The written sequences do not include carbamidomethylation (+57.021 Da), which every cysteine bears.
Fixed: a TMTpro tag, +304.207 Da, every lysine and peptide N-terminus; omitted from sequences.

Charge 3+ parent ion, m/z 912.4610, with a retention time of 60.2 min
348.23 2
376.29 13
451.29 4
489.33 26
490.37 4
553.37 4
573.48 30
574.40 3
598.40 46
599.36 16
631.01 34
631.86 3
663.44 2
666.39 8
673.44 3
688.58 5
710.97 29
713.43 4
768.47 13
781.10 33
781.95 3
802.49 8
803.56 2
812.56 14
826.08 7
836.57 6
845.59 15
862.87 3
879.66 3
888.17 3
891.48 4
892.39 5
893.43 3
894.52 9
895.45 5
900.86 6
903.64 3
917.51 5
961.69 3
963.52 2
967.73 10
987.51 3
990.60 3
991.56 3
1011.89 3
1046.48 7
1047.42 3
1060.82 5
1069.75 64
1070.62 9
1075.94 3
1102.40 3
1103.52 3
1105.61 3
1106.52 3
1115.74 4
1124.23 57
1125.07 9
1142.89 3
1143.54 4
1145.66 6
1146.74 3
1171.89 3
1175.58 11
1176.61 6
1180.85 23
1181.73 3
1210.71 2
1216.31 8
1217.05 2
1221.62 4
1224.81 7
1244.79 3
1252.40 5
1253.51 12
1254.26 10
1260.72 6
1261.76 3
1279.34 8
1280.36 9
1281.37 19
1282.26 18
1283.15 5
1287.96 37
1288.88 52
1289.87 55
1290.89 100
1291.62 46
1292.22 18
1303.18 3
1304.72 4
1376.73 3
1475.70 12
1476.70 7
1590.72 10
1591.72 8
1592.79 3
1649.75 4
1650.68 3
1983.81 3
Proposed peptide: ALPSEDEEGQDDKDFYLR
Assignment confidence: 0.99
Also possible: none in contention
Precursor error: +1.0 ppm | Explained intensity: 45% | Cleavages seen: 14 of 17 | Organism: Homo sapiens | Measured neutral mass: 2734.361 Da | Order not fixed by the main ion series: P3-S4, G9-D11
Peak annotations: 348.23 is a1; 376.29 is b1; 451.29 is y3; 489.33 is b2; 490.37 is b2 iso1; 573.48 is y6^2; 598.40 is y4; 599.36 is y4 iso1; 631.01 is y7^2; 673.44 is b4; 713.43 is y5; 781.10 is y10^2; 802.49 is b5; 803.56 is b5 iso1; 845.59 is y11^2; 917.51 is b6; 967.73 is y13^2; 1046.48 is b7; 1047.42 is b7 iso1; 1069.75 is b14^2; 1124.23 is y16^2; 1145.66 is y6; 1146.74 is y6 iso1; 1175.58 is b8; 1176.61 is b8 iso1; 1180.85 is y17^2; 1224.81 is b16^2; 1260.72 is y7; 1261.76 is y7 iso1; 1281.37 is b17^2; 1475.70 is b11; 1476.70 is b11 iso1; 1590.72 is b12; 1591.72 is b12 iso1

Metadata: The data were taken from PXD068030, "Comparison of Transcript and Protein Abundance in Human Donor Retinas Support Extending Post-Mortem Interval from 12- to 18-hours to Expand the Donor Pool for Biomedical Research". Sample from Homo sapiens. Conditions of this sample: material: retina (macular punch inferior to fovea); mixed in multiplex: post-mortem interval 12 h and 18 h, 7 donors; fraction: high pH fraction 21% acetonitrile. Digestion of the proteins employed trypsin. Peptides were fragmented with CID and the spectra were recorded on Orbitrap Eclipse. Fragment tolerance: 0.5 m/z.